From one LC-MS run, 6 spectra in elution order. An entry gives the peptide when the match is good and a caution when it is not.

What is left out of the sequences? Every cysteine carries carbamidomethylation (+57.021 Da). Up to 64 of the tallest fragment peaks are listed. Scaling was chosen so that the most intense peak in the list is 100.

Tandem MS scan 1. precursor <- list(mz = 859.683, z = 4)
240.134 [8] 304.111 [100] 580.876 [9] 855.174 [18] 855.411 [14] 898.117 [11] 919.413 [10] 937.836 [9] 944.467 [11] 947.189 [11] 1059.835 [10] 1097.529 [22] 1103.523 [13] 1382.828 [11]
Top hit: unknown

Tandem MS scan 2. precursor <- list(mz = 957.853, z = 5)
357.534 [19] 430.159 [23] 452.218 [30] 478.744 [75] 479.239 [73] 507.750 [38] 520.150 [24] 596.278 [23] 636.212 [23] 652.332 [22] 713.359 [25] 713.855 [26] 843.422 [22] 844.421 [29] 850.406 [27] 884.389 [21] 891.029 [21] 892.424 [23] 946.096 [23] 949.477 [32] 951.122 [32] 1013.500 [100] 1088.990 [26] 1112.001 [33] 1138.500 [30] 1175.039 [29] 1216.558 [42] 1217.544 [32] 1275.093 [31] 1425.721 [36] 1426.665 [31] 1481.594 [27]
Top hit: no reliable match

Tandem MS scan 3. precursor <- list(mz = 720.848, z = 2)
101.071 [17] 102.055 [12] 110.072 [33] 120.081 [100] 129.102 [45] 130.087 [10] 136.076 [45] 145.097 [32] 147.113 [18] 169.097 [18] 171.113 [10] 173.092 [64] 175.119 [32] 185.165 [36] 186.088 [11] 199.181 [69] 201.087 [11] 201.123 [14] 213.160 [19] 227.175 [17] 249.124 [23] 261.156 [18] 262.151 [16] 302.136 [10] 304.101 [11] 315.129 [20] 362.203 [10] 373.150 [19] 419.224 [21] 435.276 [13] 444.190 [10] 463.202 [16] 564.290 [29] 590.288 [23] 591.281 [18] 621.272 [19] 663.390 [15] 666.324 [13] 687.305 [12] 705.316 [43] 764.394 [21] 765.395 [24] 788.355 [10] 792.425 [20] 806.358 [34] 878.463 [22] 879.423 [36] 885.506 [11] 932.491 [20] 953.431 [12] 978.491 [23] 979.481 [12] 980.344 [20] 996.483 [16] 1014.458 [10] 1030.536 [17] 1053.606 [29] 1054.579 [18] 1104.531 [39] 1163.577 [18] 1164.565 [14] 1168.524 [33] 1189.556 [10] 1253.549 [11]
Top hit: unassigned

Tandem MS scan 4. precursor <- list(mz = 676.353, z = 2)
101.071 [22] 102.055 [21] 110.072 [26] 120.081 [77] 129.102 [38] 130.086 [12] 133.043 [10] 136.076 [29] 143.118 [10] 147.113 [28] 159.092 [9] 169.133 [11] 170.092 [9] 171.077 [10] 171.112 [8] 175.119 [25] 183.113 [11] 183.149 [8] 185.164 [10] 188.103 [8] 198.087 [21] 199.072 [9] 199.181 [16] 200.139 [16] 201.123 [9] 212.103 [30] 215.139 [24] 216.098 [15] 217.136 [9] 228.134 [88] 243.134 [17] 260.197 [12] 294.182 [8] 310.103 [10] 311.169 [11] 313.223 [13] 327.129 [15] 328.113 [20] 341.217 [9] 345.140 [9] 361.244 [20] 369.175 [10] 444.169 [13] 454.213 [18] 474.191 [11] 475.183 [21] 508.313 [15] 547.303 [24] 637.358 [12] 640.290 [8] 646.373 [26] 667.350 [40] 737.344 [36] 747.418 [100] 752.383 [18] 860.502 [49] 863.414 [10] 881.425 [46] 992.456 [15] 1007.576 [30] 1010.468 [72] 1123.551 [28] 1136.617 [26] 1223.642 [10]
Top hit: unknown

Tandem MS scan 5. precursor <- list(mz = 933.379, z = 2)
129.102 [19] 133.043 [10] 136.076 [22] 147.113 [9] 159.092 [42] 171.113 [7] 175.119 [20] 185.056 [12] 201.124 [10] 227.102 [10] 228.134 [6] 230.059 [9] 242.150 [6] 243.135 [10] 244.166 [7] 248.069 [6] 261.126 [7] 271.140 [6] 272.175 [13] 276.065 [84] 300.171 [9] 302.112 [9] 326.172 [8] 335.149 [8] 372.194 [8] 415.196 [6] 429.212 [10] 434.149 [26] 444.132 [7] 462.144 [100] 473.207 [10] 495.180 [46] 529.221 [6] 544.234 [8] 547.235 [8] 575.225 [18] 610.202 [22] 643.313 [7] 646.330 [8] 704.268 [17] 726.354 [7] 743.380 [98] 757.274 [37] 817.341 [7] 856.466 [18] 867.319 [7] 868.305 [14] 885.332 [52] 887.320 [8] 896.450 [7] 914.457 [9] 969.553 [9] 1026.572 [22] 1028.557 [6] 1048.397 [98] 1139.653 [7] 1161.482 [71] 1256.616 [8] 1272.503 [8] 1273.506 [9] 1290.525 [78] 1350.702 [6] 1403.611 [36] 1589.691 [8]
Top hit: no confident match
Part of the spectrum fits: CDWLELYQFDCCR [z=2] - 175.119 -> y1+, 276.065 -> b2+, 335.149 -> y2+, 462.144 -> b3+, 495.180 -> y3+, 575.225 -> b4+, 704.268 -> b5+, 757.274 -> y5+, 885.332 -> y6+, 1048.397 -> y7+, 1161.482 -> y8+, 1290.525 -> y9+, 1403.611 -> y10+, 1589.691 -> y11+

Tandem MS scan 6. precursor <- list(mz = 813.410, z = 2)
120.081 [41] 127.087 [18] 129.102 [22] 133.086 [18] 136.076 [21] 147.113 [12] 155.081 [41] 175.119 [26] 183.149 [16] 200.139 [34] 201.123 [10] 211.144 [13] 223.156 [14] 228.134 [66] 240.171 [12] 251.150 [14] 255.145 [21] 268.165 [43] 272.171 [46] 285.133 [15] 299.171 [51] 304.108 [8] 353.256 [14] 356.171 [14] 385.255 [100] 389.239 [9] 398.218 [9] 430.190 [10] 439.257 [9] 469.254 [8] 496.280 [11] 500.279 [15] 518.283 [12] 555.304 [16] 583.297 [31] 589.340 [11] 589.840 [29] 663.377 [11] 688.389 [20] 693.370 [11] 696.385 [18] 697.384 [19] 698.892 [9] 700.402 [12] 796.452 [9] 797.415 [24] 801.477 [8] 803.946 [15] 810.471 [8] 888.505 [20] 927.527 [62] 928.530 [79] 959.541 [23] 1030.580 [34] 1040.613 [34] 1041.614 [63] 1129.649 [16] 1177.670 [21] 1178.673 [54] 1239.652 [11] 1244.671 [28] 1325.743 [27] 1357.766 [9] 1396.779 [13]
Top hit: none found
Part of the spectrum fits: GPLLDVAASLGLEIEK [z=2] - 147.113 -> y1+, 155.081 -> b2+, 268.165 -> b3+, 389.239 -> y3+, 496.280 -> b5+, 518.283 -> y4+, 688.389 -> y6+, 801.477 -> y7+, 888.505 -> y8+, 959.541 -> y9+, 1030.580 -> y10+, 1129.649 -> y11+, 1244.671 -> y12+, 1357.766 -> y13+

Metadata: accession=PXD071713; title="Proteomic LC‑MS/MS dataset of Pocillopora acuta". The sample was prepared from Pocillopora acuta. Experimental condition: material: whole larvae (pool of 10); time: stage 4 settler. The digestion used trypsin. How were the spectra acquired? On Q Exactive HF, using HCD.